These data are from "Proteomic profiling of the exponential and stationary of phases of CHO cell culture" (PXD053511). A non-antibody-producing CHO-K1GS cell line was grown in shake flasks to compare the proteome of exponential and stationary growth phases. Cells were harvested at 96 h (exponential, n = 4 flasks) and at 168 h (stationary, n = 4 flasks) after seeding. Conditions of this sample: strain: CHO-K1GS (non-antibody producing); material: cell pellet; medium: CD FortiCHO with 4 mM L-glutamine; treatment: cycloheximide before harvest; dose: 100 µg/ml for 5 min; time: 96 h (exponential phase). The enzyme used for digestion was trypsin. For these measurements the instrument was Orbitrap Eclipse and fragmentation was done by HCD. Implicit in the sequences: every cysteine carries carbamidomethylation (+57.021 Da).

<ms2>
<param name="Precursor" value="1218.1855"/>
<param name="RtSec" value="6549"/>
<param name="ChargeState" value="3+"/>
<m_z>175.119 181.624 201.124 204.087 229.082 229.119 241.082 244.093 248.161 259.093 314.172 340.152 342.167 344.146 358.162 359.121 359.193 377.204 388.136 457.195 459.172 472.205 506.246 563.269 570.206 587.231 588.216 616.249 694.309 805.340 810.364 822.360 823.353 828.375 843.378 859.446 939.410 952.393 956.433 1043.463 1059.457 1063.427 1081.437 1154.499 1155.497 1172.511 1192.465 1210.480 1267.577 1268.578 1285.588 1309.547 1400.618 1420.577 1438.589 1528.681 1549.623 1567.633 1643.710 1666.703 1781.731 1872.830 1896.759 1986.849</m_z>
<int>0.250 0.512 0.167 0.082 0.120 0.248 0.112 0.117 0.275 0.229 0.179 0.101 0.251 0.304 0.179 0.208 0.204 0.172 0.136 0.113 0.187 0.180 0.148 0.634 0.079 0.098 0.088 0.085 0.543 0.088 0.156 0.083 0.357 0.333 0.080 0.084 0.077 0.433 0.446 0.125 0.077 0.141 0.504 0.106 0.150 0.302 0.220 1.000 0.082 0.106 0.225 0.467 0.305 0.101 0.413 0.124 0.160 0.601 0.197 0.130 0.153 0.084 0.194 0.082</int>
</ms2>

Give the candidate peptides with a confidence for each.
(+42.01)-ADIDNKEQSELDQDLDDVEEVEEEEMGEETK
Est. probability: 0.99

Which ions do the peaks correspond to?
- 201.124: int. DI-CO
- 229.082: b2
- 229.119: int. DI
- 241.082: int. EE-H2O
- 244.093: int. DQ
- 248.161: y2
- 259.093: int. EE
- 314.172: a3
- 340.152: int. ELD-H2O
- 342.167: b3
- 344.146: int. DID
- 358.162: int. ELD
- 359.121: int. DQD
- 359.193: y3-H2O
- 377.204: y3
- 388.136: int. EEE
- 457.195: b4
- 459.172: int. DLDD
- 472.205: int. LDQD
- 506.246: y4
- 563.269: y5
- 694.309: y6
- 805.340: y7-H2O
- 810.364: b7-H2O
- 822.360: b14²⁺
- 823.353: y7
- 828.375: b7
- 939.410: b8-NH3
- 952.393: y8
- 956.433: b8
- 1043.463: b9
- 1063.427: y9-H2O
- 1081.437: y9
- 1154.499: b10-H2O
- 1155.497: b10-H2O M+1
- 1172.511: b10
- 1192.465: y10-H2O
- 1210.480: y10
- 1267.577: b11-H2O
- 1268.578: b11-H2O M+1
- 1285.588: b11
- 1309.547: y11
- 1400.618: b12
- 1420.577: y12-H2O
- 1438.589: y12
- 1528.681: b13
- 1549.623: y13-H2O
- 1567.633: y13
- 1643.710: b14
- 1666.703: y14
- 1781.731: y15
- 1896.759: y16
- 1986.849: b17

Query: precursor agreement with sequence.
The deviation from the calculated m/z of 1218.1828 is +2.2 ppm.